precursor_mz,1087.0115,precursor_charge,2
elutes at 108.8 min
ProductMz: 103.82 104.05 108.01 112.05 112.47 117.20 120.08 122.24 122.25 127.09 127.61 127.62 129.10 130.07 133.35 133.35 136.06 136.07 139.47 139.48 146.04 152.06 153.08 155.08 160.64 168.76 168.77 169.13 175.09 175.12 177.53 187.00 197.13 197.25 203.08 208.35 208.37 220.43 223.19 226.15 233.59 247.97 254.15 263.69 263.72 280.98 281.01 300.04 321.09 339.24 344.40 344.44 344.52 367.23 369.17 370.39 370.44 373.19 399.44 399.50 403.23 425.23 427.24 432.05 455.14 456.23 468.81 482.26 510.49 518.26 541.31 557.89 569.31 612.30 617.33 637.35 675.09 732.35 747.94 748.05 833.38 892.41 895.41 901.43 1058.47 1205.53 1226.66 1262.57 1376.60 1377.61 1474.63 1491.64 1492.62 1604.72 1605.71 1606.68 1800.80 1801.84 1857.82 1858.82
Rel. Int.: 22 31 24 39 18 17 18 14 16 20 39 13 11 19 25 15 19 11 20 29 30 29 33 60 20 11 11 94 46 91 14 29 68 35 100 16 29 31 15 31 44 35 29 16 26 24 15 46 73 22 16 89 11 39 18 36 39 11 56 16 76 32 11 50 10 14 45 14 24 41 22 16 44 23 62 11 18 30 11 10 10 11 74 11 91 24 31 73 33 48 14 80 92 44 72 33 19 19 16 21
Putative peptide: MAIGPVIDNGFYYDVDLDR
Posterior probability: 90%
Molecular formula: C98H145N23O31S
Share of listed intensity explained: 38%
Bonds covered: 14 of 18
Protein: Threonine--tRNA ligase (thrS, Q8XE27)
Location: 92-110
Peak labels:
  104.05 immonium M
  120.08 immonium F
  136.07 immonium Y
  175.09 a2
  175.12 y1
  203.08 b2
  254.15 GPV internal
  367.23 IGPV internal
  373.19 b4
  403.23 y3
  425.23 PVID internal
  518.26 y4
  541.31 a6
  569.31 b6
  617.33 y5
  732.35 y6
  892.41 y15-NH3^2
  895.41 y7
  1058.47 y8
  1205.53 y9
  1262.57 y10
  1376.60 y11
  1377.61 y11+i
  1474.63 y12-NH3
  1491.64 y12
  1604.72 y13
  1605.71 y13+i

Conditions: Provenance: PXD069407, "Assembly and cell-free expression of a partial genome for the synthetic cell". Conditions of this sample: material: cell-free expression reaction (PURE system); time: 16 h at 37 °C; extract: tryptic digest. Digestion was done with trypsin. The mass spectrometer used for acquisition was Q Exactive.